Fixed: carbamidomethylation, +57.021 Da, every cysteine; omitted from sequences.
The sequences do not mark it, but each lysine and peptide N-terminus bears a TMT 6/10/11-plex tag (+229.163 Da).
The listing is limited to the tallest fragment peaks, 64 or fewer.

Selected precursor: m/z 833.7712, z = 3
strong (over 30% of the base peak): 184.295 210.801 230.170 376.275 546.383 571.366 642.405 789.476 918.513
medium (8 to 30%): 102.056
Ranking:
- LLDAFEEQNVDAYTDAVK (fairly confident)
Molecular formula: C106[13C]8H177N23[15N]2O37
Monoisotopic mass: 2498.2946 Da
Mass error: -1.1 ppm
Share of listed intensity explained: 87%
Bonds covered: 6 of 17
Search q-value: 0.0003
Species: Danio rerio
Observed mass: 2498.292 Da
Order not fixed by the main ion series: L1-D3, E7-D15, A16-V17
Marked peaks:
  102.056 immonium E
  230.170 intact tag
  376.275 y1
  546.383 y3
  571.366 b3
  642.405 b4
  789.476 b5
  918.513 b6

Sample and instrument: The sample was prepared from Danio rerio. The sample: material: testis; time: 21 days exposure. The digestion used trypsin. For these measurements the instrument was Q Exactive.